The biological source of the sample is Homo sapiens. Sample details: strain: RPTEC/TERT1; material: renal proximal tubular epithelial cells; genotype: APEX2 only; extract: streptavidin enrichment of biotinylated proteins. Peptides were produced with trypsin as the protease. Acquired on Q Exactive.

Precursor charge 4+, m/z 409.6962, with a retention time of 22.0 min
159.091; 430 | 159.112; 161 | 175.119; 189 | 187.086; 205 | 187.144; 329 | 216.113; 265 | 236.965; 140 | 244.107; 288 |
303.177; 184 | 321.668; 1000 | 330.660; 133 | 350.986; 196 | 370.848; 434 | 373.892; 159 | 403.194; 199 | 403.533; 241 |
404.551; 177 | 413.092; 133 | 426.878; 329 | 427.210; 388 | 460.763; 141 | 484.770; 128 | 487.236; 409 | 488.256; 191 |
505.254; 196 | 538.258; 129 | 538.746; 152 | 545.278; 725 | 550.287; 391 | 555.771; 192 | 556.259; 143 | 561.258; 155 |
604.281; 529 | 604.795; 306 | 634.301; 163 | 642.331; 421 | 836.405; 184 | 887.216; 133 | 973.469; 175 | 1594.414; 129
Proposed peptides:
  GGGWAPHHGHPGGQAGR (0.99)
Mods: none | Formula: C70H98N28O19 | Calculated mass: 1634.7563 Da | Intensity explained: 57% | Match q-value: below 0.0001 | Protein match: Transcription factor Gibbin (AHDC1, Q5TGY3)
Ion assignments: 159.091 is imm. W, 175.119 is y1, 216.113 is internal GW-CO, 244.107 is internal GW, 303.177 is y3, 321.668 is y7 2+, 370.848 is y11 3+, 403.194 is y12 3+, 426.878 is y13 3+, 427.210 is y13 3+ 13C, 487.236 is y10 2+, 488.256 is y5, 545.278 is y6, 555.771 is y11 2+, 642.331 is y7, 836.405 is y9, 973.469 is y10